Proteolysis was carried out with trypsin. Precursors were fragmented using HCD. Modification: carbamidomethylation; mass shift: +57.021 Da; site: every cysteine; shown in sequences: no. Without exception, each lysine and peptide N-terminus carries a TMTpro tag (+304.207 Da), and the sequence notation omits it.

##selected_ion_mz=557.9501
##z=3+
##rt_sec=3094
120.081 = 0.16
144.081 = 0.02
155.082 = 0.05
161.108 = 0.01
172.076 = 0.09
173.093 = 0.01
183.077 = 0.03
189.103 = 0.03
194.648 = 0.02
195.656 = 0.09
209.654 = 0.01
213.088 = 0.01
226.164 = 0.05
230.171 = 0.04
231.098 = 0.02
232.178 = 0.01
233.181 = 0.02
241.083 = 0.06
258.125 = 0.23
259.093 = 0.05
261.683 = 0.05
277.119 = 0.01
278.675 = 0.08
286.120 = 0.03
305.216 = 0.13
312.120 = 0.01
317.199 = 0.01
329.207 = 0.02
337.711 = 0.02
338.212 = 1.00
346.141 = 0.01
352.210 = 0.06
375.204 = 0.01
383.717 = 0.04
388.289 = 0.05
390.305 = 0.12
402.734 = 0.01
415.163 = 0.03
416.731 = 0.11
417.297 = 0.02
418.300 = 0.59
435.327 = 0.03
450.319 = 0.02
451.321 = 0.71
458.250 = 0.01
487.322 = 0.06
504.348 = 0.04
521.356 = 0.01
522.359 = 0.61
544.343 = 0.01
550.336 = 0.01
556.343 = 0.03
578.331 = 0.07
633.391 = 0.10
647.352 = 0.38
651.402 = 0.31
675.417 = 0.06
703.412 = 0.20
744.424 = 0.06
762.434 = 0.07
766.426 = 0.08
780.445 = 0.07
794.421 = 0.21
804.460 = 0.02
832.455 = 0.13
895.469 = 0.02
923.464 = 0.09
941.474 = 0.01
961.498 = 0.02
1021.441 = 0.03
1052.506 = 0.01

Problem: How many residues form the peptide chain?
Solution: Its length is 8 residues.

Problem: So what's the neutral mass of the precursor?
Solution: Taking the proton mass 1.00728 off the m/z and then multiplying by 3 gives 1670.828 Da.

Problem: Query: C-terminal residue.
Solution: Lysine (K).

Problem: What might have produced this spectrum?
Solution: ICS[Phospho]FEEAK - very strong

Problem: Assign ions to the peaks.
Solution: 120.081 = immonium F; 226.164 = y1++; 231.098 = internal-EE-CO; 241.083 = internal-EE-H2O; 259.093 = internal-EE; 261.683 = y2++; 277.119 = internal-FE; 305.216 = whole tag; 317.199 = y3-H2O++; 390.305 = a1; 418.300 = b1; 451.321 = y1; 504.348 = y2-H2O; 522.359 = y2; 550.336 = a2; 578.331 = b2; 633.391 = y3-H2O; 647.352 = b3-H3PO4; 651.402 = y3; 762.434 = y4-H2O; 780.445 = y4; 794.421 = b4-H3PO4; 923.464 = b5-H3PO4; 1021.441 = b5; 1052.506 = b6-H3PO4

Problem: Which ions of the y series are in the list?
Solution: y1, y2, y3 and y4.